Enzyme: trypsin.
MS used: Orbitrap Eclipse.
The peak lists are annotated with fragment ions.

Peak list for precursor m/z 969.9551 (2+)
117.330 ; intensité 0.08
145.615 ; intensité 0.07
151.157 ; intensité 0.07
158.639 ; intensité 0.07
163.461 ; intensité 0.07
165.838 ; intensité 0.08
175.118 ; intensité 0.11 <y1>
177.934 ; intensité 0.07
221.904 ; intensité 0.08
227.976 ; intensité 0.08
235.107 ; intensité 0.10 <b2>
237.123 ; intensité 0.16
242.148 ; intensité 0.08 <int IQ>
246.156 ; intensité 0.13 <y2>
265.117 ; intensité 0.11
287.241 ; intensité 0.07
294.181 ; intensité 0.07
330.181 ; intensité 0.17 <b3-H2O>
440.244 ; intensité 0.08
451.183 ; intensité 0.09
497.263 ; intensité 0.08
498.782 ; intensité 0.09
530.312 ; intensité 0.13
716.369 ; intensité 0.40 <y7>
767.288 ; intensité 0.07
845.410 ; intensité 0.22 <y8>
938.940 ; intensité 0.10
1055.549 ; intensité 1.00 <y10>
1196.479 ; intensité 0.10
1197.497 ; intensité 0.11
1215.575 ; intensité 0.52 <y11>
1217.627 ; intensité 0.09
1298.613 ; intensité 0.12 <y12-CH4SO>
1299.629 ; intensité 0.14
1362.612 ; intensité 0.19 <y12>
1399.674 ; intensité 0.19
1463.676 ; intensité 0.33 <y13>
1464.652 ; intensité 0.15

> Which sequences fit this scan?
FSIQTM(ox)C(cam)PIEGEGNIAR
Estimated probability: 99%
Runners-up: none